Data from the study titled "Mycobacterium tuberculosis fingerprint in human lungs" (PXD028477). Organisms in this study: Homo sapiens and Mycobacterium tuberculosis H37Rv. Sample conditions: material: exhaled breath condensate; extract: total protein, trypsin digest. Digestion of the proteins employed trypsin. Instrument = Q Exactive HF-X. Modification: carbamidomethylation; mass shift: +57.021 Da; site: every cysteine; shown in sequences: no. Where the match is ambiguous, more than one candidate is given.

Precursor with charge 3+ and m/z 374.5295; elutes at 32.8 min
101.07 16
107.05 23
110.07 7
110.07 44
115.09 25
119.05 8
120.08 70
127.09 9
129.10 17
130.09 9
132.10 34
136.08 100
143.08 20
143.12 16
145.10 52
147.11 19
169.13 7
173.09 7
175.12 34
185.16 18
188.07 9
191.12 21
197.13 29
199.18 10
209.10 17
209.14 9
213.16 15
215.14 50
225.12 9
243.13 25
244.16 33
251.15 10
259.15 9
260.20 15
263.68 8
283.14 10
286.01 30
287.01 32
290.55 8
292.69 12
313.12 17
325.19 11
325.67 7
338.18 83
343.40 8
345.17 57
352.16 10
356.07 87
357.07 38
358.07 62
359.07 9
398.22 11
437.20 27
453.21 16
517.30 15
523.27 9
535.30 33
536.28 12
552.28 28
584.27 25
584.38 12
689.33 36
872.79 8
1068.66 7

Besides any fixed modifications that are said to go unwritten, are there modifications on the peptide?
No modifications to list.

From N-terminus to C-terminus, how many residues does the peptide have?
The peptide is 9 residues long.

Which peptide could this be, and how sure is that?
- TAFLHVDYR | almost certain

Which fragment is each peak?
[(110.07, "immonium H"), (120.08, "immonium F"), (136.08, "immonium Y"), (145.10, "a(2)"), (173.09, "b(2)"), (175.12, "y(1)"), (338.18, "y(2)"), (345.17, "y(5)++"), (352.16, "int HVD"), (398.22, "int FLH"), (453.21, "y(3)"), (552.28, "y(4)"), (689.33, "y(5)")]

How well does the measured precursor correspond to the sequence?
Theoretical m/z 374.5295; mass error +0.1 ppm.

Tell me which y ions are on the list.
y1, y2, y3, y4 and y5.